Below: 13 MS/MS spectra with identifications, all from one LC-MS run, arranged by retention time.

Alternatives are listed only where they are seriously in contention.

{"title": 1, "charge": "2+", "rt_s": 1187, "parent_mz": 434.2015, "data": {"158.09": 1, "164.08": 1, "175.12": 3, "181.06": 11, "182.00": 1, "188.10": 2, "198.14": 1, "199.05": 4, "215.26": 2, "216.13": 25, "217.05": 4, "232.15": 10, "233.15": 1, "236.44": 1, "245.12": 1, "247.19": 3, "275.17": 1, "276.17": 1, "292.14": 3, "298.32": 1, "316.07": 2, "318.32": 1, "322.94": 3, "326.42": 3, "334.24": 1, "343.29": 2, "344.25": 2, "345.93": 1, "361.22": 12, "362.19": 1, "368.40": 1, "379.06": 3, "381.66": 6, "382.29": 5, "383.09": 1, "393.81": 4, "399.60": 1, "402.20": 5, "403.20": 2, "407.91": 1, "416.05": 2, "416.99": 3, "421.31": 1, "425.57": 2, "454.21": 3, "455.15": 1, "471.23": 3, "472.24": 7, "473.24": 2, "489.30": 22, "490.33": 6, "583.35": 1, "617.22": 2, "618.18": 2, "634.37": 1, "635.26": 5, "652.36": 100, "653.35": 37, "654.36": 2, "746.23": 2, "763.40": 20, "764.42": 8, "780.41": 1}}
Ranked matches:
#1 SQYQEGR (0.99)
Elemental formula: C35H54N12O14 | Observed mass: 866.388 Da
Labelled peaks:
175.12,y1
188.10,a2
199.05,b2-NH3
216.13,b2
232.15,y2
344.25,y3-NH3
361.22,y3 or b3-H2O
379.06,b3
471.23,y4-H2O
472.24,y4-NH3
473.24,y4-NH3+i
489.30,y4
635.26,y5-NH3
652.36,y5
653.35,y5+i
763.40,y6-NH3
764.42,y6-NH3+i

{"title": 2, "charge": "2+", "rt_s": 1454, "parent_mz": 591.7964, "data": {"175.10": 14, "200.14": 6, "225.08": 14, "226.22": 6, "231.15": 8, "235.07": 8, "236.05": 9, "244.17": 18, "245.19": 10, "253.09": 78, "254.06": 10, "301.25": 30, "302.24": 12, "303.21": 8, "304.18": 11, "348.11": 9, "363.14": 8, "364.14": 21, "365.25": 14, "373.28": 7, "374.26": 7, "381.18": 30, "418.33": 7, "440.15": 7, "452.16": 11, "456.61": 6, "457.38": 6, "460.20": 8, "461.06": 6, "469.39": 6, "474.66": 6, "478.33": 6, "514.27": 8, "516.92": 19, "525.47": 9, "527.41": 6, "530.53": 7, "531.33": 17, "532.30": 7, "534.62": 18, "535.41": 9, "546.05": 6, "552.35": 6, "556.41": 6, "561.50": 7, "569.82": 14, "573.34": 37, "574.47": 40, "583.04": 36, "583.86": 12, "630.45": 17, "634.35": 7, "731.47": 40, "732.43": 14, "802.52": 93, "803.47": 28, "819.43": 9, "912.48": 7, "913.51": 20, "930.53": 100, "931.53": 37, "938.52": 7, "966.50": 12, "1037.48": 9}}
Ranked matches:
#1 DHQATVLNER (0.99)
Elemental formula: C48H79N17O18 | Observed mass: 1181.578 Da
Labelled peaks:
175.10,y1
225.08,a2
235.07,b2-H2O
236.05,b2-NH3
253.09,b2
304.18,y2
363.14,b3-H2O
364.14,b3-NH3
381.18,b3
418.33,y3
452.16,b4
514.27,y4-NH3
525.47,y9-H2O²⁺
531.33,y4
532.30,y4+i
534.62,y9²⁺
583.04,precursor-H2O²⁺
630.45,y5
634.35,b6-H2O
731.47,y6
732.43,y6+i
802.52,y7
803.47,y7+i
912.48,y8-H2O
913.51,y8-NH3
930.53,y8
931.53,y8+i

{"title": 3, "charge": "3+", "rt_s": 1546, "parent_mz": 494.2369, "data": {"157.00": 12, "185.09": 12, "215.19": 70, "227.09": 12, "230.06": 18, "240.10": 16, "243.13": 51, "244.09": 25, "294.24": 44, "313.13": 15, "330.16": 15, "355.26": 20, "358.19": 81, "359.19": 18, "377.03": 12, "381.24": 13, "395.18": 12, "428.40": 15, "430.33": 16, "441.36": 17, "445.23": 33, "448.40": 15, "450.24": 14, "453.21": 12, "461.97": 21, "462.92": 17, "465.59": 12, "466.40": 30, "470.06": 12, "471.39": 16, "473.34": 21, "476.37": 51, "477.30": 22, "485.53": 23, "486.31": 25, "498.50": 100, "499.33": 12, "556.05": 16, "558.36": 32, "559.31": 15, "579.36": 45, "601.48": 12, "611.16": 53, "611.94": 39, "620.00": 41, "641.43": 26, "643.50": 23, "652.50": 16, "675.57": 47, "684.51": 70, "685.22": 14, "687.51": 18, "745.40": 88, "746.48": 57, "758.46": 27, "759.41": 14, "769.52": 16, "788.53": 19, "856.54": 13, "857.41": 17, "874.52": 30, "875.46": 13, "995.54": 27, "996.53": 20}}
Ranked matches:
#1 LEQDPEKFEM(ox)AK (0.98)
Elemental formula: C64H101N15O23S | Observed mass: 1479.689 Da
Labelled peaks:
215.19,a2
243.13,b2
485.53,b8-H2O²⁺
486.31,b4
498.50,y8²⁺
556.05,y9²⁺
620.00,y10²⁺
641.43,y5
684.51,y11²⁺
769.52,y6
995.54,y8
996.53,y8+i

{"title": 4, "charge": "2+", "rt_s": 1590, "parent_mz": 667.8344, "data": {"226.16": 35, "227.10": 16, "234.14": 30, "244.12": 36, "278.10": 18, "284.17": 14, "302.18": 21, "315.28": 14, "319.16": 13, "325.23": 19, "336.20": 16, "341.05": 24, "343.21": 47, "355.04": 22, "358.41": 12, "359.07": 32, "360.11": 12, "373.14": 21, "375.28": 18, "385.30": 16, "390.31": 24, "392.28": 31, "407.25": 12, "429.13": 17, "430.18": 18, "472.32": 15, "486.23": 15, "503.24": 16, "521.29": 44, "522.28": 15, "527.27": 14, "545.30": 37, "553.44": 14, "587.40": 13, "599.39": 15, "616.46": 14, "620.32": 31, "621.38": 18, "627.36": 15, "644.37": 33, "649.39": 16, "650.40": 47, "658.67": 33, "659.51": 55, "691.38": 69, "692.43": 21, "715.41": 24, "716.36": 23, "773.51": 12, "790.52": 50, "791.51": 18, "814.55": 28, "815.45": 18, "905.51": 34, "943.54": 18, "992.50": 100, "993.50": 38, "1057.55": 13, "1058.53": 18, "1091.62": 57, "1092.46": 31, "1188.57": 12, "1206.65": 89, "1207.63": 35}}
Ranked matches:
#1 KDVSDVAVENMK (0.99)
Elemental formula: C55H95N15O21S | Observed mass: 1333.654 Da
Labelled peaks:
226.16,b2-H2O
244.12,b2
278.10,y2
315.28,a3
325.23,b3-H2O
343.21,b3
358.41,b7²⁺
375.28,y3-NH3
392.28,y3
430.18,b4
472.32,b9²⁺
503.24,y4-H2O
521.29,y4
522.28,y4+i
527.27,b5-H2O
545.30,b5
620.32,y5
627.36,b6-NH3
644.37,b6
658.67,precursor-H2O²⁺
691.38,y6
692.43,y6+i
715.41,b7
790.52,y7
791.51,y7+i
814.55,b8
815.45,b8+i
905.51,y8
943.54,b9
992.50,y9
993.50,y9+i
1057.55,b10
1091.62,y10
1092.46,y10+i
1188.57,b11
1206.65,y11
1207.63,y11+i

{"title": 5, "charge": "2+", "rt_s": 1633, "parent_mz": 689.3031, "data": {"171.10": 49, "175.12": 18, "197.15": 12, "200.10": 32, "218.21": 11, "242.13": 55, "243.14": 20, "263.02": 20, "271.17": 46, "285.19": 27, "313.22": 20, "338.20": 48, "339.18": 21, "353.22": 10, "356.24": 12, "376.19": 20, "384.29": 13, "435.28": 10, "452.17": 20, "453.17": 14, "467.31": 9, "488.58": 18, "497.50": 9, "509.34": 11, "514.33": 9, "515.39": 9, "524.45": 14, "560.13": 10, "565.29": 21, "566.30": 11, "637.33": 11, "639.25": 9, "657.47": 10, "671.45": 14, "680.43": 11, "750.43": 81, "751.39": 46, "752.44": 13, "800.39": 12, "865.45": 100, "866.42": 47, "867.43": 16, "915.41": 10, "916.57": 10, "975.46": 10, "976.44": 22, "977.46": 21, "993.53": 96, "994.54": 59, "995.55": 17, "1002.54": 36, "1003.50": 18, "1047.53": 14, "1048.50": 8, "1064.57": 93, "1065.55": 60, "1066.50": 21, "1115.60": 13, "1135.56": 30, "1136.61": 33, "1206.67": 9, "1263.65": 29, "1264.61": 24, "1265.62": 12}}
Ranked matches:
#1 M(ox)DISDYQYQAK (0.90)
Elemental formula: C59H88N14O22S | Observed mass: 1376.592 Da
Labelled peaks:
200.10,y2-H2O
218.21,y2
263.02,b2
376.19,b3
435.28,a4
509.34,y4
560.13,b5-H2O
637.33,y5
680.43,precursor-H2O²⁺
800.39,y6
915.41,y7
1002.54,y8
1003.50,y8+i
1115.60,y9

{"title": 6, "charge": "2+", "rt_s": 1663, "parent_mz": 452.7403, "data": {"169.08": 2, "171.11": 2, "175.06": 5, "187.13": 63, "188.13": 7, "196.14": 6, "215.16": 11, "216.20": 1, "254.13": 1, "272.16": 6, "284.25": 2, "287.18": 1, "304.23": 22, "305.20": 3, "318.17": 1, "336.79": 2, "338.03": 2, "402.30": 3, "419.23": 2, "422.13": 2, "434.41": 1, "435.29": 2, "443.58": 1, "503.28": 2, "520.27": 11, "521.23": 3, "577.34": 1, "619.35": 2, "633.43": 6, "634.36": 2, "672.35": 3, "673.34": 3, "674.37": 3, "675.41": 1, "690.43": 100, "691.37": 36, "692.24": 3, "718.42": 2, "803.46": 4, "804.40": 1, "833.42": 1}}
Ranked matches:
#1 TLGLTDER (0.99)
Elemental formula: C37H65N11O15 | Observed mass: 903.466 Da
Labelled peaks:
175.06,y1
187.13,a2
215.16,b2
272.16,b3
304.23,y2
419.23,y3
520.27,y4
521.23,y4+i
633.43,y5
634.36,y5+i
672.35,y6-H2O
690.43,y6
691.37,y6+i
803.46,y7
804.40,y7+i

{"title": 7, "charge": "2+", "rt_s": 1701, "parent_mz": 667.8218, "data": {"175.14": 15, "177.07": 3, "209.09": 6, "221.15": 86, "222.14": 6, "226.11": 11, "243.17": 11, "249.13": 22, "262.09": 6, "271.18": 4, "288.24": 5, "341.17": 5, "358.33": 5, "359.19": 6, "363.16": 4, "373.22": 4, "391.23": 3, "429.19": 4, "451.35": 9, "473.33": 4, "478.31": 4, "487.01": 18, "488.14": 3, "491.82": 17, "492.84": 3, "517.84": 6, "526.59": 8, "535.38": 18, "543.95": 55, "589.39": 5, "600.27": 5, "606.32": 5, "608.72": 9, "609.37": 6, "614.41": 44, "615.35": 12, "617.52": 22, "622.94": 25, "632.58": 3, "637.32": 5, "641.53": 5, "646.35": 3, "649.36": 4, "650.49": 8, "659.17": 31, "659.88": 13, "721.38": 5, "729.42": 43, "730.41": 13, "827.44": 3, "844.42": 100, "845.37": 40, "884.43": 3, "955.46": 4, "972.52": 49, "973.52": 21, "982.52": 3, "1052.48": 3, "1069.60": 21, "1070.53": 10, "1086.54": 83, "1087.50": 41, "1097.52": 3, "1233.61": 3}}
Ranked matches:
#1 TFNKDDYYIR (0.99)
Elemental formula: C61H87N15O19 | Observed mass: 1333.629 Da
Labelled peaks:
175.14,y1
221.15,a2
249.13,b2
271.18,y2-NH3
288.24,y2
363.16,b3
451.35,y3
473.33,b4-H2O
487.01,y7²⁺
543.95,y8²⁺
589.39,b5-NH3
606.32,b5
614.41,y4
615.35,y4+i
617.52,y9²⁺
659.17,precursor-H2O²⁺
721.38,b6
729.42,y5
730.41,y5+i
827.44,y6-NH3
844.42,y6
845.37,y6+i
884.43,b7
955.46,y7-NH3
972.52,y7
973.52,y7+i
1069.60,y8-NH3
1070.53,y8-NH3+i
1086.54,y8
1087.50,y8+i
1233.61,y9

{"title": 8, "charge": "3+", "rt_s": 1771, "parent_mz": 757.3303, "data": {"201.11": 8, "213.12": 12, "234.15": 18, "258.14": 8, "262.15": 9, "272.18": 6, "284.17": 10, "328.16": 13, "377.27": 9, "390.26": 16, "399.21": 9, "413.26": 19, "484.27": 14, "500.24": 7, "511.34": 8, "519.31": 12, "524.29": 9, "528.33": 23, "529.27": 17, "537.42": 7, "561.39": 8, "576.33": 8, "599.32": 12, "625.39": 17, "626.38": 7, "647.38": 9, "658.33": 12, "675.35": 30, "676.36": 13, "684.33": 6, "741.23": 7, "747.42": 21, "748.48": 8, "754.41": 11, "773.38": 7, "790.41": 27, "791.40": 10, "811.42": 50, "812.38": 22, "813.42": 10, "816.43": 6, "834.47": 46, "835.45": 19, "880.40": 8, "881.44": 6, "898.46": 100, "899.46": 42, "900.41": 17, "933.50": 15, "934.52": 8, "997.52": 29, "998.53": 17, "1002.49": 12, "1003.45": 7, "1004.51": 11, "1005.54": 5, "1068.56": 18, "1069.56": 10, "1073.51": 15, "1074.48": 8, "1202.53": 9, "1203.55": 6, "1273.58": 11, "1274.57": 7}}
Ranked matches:
#1 NFQEGVDPDAEAVSGETM(ox)TEK (0.99)
Elemental formula: C93H144N24O40S | Observed mass: 2268.969 Da
Labelled peaks:
234.15,a2
258.14,y2-H2O
262.15,b2
377.27,y3
390.26,b3
519.31,b4
524.29,y4
528.33,b10-H2O²⁺
537.42,b10²⁺
576.33,b5
599.32,y11²⁺
625.39,y5
626.38,y5+i
647.38,a6
658.33,b6-NH3
675.35,b6
676.36,b6+i
741.23,y14²⁺
754.41,y6
773.38,b7-NH3
790.41,b7
791.40,b7+i
811.42,y7
812.38,y7+i
880.40,y8-H2O
898.46,y8
899.46,y8+i
997.52,y9
998.53,y9+i
1002.49,b9
1003.45,b9+i
1068.56,y10
1069.56,y10+i
1073.51,b10
1074.48,b10+i
1202.53,b11
1203.55,b11+i
1273.58,b12
1274.57,b12+i

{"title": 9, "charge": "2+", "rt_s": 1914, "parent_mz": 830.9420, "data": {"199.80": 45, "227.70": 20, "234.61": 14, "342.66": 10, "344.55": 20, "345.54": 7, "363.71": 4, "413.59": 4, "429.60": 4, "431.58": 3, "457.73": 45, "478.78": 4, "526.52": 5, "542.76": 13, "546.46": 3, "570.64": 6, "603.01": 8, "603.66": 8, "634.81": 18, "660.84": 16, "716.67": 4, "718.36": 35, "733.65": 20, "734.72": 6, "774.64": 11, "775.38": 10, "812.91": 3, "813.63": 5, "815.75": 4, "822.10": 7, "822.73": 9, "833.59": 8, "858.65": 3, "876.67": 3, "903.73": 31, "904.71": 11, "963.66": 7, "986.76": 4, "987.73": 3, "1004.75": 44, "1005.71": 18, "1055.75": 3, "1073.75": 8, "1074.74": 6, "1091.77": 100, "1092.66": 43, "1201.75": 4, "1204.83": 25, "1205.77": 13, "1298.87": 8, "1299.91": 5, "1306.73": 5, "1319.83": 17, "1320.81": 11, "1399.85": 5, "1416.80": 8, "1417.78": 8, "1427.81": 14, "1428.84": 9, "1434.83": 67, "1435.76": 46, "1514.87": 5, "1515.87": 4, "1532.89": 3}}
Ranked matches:
#1 LIDDLSTAVVRDESK (0.99)
Elemental formula: C70H121N19O27 | Observed mass: 1659.869 Da
Labelled peaks:
234.61,y2
342.66,b3
429.60,a4
546.46,y10²⁺
570.64,b5
603.01,y11²⁺
660.84,y12²⁺
716.67,y6-NH3
733.65,y6
734.72,y6+i
774.64,y14²⁺
815.75,y7-NH3
822.10,precursor-H2O²⁺
903.73,y8
904.71,y8+i
986.76,y9-H2O
1004.75,y9
1005.71,y9+i
1073.75,y10-H2O
1091.77,y10
1092.66,y10+i
1204.83,y11
1205.77,y11+i
1298.87,b12
1299.91,b12+i
1319.83,y12
1320.81,y12+i
1399.85,a13
1416.80,y13-H2O
1427.81,b13
1428.84,b13+i
1434.83,y13
1435.76,y13+i
1514.87,b14
1515.87,b14+i

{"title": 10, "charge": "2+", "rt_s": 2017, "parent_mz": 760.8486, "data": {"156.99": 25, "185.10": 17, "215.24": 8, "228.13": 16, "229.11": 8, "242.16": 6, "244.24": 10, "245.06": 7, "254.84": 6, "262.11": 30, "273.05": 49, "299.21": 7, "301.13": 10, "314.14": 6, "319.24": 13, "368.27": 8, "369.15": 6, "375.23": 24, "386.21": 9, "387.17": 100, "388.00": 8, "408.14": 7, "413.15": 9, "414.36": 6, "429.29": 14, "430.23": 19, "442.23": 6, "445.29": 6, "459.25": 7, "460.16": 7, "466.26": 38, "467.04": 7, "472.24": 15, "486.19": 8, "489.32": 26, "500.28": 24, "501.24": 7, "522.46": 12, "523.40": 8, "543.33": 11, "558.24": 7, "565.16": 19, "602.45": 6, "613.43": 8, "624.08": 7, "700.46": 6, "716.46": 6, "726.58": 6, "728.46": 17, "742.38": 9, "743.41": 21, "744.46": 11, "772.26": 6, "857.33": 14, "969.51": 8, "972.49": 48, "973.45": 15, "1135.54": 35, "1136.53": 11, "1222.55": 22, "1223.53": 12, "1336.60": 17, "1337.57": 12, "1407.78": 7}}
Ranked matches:
#1 LANSYDEYVFGDK (0.99)
Elemental formula: C69H97N15O24 | Observed mass: 1519.683 Da
Labelled peaks:
156.99,a2
185.10,b2
244.24,y2-H2O
262.11,y2
299.21,b3
301.13,y3-H2O
319.24,y3
368.27,b4-H2O
386.21,b4
429.29,y7²⁺
466.26,y4
565.16,y5
728.46,y6
857.33,y7
972.49,y8
973.45,y8+i
1135.54,y9
1136.53,y9+i
1222.55,y10
1223.53,y10+i
1336.60,y11
1337.57,y11+i
1407.78,y12

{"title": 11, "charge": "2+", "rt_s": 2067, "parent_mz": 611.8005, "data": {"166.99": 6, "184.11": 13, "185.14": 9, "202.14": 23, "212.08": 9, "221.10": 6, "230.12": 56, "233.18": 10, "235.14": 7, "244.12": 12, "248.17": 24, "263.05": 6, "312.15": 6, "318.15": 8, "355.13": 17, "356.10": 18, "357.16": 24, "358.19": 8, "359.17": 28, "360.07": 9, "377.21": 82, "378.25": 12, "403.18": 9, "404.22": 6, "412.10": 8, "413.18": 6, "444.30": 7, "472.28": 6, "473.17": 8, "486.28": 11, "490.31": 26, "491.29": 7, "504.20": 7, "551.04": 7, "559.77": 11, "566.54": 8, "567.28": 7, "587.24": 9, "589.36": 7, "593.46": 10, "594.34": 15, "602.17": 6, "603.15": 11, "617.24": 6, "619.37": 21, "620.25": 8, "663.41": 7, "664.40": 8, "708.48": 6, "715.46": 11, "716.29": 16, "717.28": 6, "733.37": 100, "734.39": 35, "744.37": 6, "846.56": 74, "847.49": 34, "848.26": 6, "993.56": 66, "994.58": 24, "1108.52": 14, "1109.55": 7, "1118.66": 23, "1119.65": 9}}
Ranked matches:
#1 NDFINELETK (0.99)
Elemental formula: C53H83N13O20 | Observed mass: 1221.586 Da
Labelled peaks:
202.14,a2
212.08,b2-H2O
230.12,b2
248.17,y2
359.17,b3-H2O
377.21,y3 or b3
473.17,b4-NH3
490.31,b4 or y4
587.24,b5-NH3
603.15,precursor-H2O²⁺
619.37,y5
620.25,y5+i
715.46,y6-H2O or b6-H2O
716.29,b6-NH3
717.28,b6-NH3+i
733.37,y6
734.39,y6+i
846.56,y7
847.49,y7+i
993.56,y8
994.58,y8+i
1108.52,y9
1109.55,y9+i

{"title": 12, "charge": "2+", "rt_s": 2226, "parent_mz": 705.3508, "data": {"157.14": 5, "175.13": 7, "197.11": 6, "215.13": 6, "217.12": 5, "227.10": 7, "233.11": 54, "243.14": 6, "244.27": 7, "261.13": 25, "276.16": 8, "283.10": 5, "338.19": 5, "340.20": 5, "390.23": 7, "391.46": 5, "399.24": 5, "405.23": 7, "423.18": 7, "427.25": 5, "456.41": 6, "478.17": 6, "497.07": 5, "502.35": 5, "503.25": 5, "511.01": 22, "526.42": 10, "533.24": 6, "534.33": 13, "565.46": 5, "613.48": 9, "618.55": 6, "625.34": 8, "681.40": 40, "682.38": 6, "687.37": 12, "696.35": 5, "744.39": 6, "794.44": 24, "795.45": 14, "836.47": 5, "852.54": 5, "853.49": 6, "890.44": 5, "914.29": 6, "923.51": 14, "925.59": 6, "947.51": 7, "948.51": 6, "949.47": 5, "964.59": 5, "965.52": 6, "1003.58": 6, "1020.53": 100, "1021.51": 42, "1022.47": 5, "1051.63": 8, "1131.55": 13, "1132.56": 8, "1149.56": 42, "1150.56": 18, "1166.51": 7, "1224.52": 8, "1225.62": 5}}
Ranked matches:
#1 FIEPEIFEETR (0.99)
Elemental formula: C65H96N14O21 | Observed mass: 1408.687 Da
Labelled peaks:
157.14,y1-H2O
175.13,y1
233.11,a2
243.14,b2-H2O
261.13,b2
276.16,y2
390.23,b3
405.23,y3
511.01,y8²⁺
534.33,y4
681.40,y5
682.38,y5+i
696.35,precursor-H2O²⁺
794.44,y6
795.45,y6+i
923.51,y7
1003.58,y8-NH3
1020.53,y8
1021.51,y8+i
1131.55,y9-H2O
1149.56,y9
1150.56,y9+i

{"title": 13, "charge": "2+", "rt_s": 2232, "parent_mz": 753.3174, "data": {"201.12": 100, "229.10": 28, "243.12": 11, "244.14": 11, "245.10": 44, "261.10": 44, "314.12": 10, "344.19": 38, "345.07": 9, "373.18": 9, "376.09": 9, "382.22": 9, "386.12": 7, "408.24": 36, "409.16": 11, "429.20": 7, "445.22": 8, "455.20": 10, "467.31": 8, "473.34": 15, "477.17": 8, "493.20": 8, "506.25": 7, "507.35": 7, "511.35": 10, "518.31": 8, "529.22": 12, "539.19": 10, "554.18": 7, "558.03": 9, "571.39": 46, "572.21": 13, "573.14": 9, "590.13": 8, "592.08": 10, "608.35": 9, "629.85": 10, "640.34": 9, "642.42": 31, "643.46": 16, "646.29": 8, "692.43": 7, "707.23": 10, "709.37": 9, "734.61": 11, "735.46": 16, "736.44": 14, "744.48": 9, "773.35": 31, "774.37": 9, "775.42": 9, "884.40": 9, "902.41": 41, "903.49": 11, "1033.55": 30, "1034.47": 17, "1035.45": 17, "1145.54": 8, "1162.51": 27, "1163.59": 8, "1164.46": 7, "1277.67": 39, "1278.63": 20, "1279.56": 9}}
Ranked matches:
#1 DLDEMEMAYFNK (0.99)
Elemental formula: C65H96N14O23S2 | Observed mass: 1504.620 Da
Labelled peaks:
201.12,a2
229.10,b2
243.12,y2-H2O
261.10,y2
344.19,b3
408.24,y3
409.16,y3+i
445.22,a4
455.20,b4-H2O
473.34,b4
554.18,y4-NH3
571.39,y4
572.21,y4+i
642.42,y5
643.46,y5+i
744.48,precursor-H2O²⁺
773.35,y6
774.37,y6+i
884.40,y7-H2O
902.41,y7
903.49,y7+i
1033.55,y8
1034.47,y8+i
1145.54,y9-NH3
1162.51,y9
1163.59,y9+i
1277.67,y10
1278.63,y10+i

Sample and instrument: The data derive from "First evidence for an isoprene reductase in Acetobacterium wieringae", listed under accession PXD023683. Sample details: organism: enrichment culture (Acetobacterium wieringae and Comamonas sp.); material: cells; medium: H2/bicarbonate minimal medium; treatment: isoprene; time: 10 days. The proteins underwent trypsin digestion. Instrument: Orbitrap Fusion Lumos; fragmentation: HCD. The fragment scans are low resolution (about ±0.5 m/z).